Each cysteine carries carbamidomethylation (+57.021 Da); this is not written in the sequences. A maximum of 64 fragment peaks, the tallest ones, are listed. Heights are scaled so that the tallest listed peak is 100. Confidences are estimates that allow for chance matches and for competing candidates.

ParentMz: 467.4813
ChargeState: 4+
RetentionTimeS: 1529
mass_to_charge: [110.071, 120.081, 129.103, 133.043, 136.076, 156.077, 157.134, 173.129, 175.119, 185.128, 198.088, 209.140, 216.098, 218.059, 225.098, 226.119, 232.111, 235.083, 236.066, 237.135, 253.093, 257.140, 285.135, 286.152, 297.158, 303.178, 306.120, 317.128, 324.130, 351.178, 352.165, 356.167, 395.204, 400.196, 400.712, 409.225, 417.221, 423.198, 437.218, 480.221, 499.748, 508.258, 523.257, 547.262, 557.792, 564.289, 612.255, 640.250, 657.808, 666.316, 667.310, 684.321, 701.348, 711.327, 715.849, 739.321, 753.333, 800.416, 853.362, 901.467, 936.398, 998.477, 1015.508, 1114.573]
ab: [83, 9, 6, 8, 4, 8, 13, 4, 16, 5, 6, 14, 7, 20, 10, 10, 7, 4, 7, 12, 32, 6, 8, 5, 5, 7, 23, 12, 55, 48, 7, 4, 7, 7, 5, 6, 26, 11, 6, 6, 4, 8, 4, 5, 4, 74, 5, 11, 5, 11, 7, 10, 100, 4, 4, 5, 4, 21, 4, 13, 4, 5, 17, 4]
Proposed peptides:
1) LADHVGCVNTVHFNQR [very strong, 99%]
Chemical formula: C79H123N27O24S
Mass error: +0.3 ppm
Share of listed intensity explained: 84%
Backbone bonds with an ion: 14 of 15
Assigned peaks: 110.071 (H immonium) | 120.081 (F immonium) | 133.043 (C(cam) immonium) | 157.134 (a2+) | 175.119 (y1+) | 185.128 (b2+) | 198.088 (internal NT-H2O) | 209.140 (internal HV-CO) | 216.098 (internal NT) | 218.059 (internal GC) | 225.098 (internal DH-CO) | 237.135 (internal HV) | 253.093 (internal DH) | 257.140 (internal HF-CO) | 285.135 (internal HF) | 286.152 (y2-NH3+) | 297.158 (b6++) | 303.178 (y2+) | 317.128 (internal VGC) | 324.130 (internal ADH) | 351.178 (y5++) | 352.165 (internal DHV) | 400.196 (y3-NH3+) | 400.712 (y6++) | 417.221 (y3+) | 423.198 (internal ADHV) | 437.218 (b4+) | 499.748 (y8-NH3++) | 508.258 (y8++) | 523.257 (y13+++) | 547.262 (y4-NH3+) | 557.792 (y9++) | 564.289 (y4+) | 657.808 (y11-NH3++) | 666.316 (y11++) | 684.321 (y5-NH3+) | 701.348 (y5+) | 715.849 (y12++) | 753.333 (b7+) | 800.416 (y6+) | 901.467 (y7+) | 998.477 (y8-NH3+) | 1015.508 (y8+) | 1114.573 (y9+)

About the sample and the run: The sample: run type: standard. Fragmentation = HCD. Source: synthetic peptides.